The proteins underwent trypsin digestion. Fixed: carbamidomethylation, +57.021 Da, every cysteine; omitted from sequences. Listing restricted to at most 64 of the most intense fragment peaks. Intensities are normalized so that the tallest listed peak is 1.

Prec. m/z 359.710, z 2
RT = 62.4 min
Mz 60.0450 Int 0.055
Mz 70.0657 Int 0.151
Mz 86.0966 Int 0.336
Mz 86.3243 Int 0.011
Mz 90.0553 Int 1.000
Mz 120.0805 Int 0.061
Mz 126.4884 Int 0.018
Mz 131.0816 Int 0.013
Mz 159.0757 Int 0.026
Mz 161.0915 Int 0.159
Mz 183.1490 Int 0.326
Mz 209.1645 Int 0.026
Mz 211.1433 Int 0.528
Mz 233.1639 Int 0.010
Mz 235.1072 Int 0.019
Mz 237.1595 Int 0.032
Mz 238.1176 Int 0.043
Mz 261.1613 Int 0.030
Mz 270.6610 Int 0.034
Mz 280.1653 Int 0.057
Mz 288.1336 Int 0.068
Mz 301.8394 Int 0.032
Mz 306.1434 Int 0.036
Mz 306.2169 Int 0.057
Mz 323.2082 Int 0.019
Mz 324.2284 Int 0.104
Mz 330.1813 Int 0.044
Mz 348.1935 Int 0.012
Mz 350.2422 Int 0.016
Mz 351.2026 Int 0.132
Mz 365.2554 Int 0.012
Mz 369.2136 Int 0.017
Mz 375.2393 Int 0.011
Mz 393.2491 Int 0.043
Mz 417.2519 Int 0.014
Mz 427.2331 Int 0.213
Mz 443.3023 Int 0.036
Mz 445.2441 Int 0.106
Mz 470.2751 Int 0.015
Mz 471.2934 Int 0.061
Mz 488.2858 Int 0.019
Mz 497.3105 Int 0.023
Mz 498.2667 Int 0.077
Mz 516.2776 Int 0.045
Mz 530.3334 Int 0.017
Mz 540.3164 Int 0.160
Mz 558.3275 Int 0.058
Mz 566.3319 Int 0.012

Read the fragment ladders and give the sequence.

The precursor sits at m/z 359.710 with charge 2+, so the neutral mass is 717.405 Da.

b fragments, read from the N-terminus, starting with one proton (1.007):
b2 211.1433: +210.1360 = a gap that may be L/I + P (this step gives no order)
b3 324.2284: +113.0851 = L/I
b4 471.2934: +147.0650 = F
b5 558.3275: +87.0341 = S
Subtract the last b ion from the whole peptide (MH+, less water): 142.07 = maybe A + A

From these steps alone: [210.1360 Da]LFS[142.07 Da]. L = Leu or Ile.

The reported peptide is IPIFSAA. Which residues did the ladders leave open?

Gap 210.1360 -> IP (210.137)
Gap 142.07 -> AA (142.074)
The whole peptide comes to 717.406 Da, against 717.405 measured.

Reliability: 0.95
Fragment ions: 90.0553: y1 | 161.0915: y2 | 211.1433: b2 | 324.2284: b3 | 471.2934: b4 | 558.3275: b5 | 306.2169: b3-H2O | 540.3164: b5-H2O | 183.1490: a2 | 443.3023: a4 | 530.3334: a5 | 131.0816: internal-SA-CO | 159.0757: internal-SA | 233.1639: internal-IF-CO | 235.1072: internal-FS | 261.1613: internal-IF | 288.1336: internal-FSA-H2O | 306.1434: internal-FSA | 330.1813: internal-IFS-H2O | 348.1935: internal-IFS | 445.2441: internal-PIFS | 516.2776: internal-PIFSA | 60.0450: immonium S | 70.0657: immonium P | 86.0966: immonium L/I | 120.0805: immonium F